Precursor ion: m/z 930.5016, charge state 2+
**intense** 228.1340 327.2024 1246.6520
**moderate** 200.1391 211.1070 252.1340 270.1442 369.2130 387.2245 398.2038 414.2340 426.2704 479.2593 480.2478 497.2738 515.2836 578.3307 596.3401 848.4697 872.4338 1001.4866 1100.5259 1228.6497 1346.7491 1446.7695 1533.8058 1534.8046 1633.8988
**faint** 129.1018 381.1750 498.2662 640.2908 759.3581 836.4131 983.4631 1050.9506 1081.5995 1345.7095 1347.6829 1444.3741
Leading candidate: VQVSTVPTAETSATIEVK
Confidence: 0.90
Calculated monoisotopic mass: 1858.9888 Da
Mass error: -0.1 ppm
Backbone bonds with an ion: 6 of 17
Neutral mass: 1858.989 Da
Matched peaks:
1246.6520	y12
228.1340	b2
327.2024	b3
497.2738	b5-H2O
1534.8046	y15 13C
270.1442	internal PTA
211.1070	b2-NH3
369.2130	internal VPTA
596.3401	b6-H2O
1533.8058	y15
200.1391	a2
1228.6497	y12-H2O
515.2836	b5
387.2245	internal VSTV
414.2340	b4
1446.7695	y14
848.4697	y8
252.1340	internal PTA-H2O
129.1018	y1-H2O
1345.7095	y13

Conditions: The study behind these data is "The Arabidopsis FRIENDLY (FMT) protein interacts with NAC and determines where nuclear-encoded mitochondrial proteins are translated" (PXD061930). The sample is from Arabidopsis thaliana. Sample conditions: material: seedlings; time: 8 days growth, 6 h biotin labelling; medium: liquid medium; extract: streptavidin-purified biotinylated proteins, on-bead trypsin digest. The digestion used trypsin. Instrument used: Q Exactive Plus.